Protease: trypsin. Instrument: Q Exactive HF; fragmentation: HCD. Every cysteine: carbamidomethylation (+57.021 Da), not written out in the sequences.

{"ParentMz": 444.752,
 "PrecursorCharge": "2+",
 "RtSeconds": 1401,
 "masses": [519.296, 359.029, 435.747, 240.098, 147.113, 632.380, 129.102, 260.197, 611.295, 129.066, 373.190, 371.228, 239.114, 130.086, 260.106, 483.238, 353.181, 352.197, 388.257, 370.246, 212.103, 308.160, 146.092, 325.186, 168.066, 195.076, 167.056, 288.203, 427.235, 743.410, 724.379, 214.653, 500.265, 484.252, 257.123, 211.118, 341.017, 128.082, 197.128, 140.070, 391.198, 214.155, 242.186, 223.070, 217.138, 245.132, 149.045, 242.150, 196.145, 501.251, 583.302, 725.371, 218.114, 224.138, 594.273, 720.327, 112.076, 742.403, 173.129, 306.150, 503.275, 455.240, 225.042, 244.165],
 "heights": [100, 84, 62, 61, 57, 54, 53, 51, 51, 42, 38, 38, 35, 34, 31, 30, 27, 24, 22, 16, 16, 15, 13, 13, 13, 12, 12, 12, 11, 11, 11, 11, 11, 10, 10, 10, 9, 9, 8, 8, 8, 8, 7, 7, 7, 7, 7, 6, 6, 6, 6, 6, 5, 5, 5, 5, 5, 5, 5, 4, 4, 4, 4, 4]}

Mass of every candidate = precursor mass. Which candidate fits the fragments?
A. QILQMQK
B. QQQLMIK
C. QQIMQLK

Candidate C, QQIMQLK.

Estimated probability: 99%
Peaks accounted for:
129.102 → y1-H2O
130.086 → y1-NH3
147.113 → y1
214.155 → int. QI-CO
217.138 → int. IM-CO
239.114 → b2-H2O
240.098 → b2-NH3
242.150 → int. QI
242.186 → y2-H2O
245.132 → int. IM
257.123 → b2
260.106 → int. MQ
260.197 → y2
352.197 → b3-H2O
353.181 → b3-NH3
370.246 → y3-H2O
371.228 → y3-NH3
373.190 → int. QIM
388.257 → y3
435.747 → parent-H2O²⁺
483.238 → b4-H2O
501.251 → b4
519.296 → y4
611.295 → b5-H2O
632.380 → y5
724.379 → b6-H2O
725.371 → b6-NH3
742.403 → b6
743.410 → y6-NH3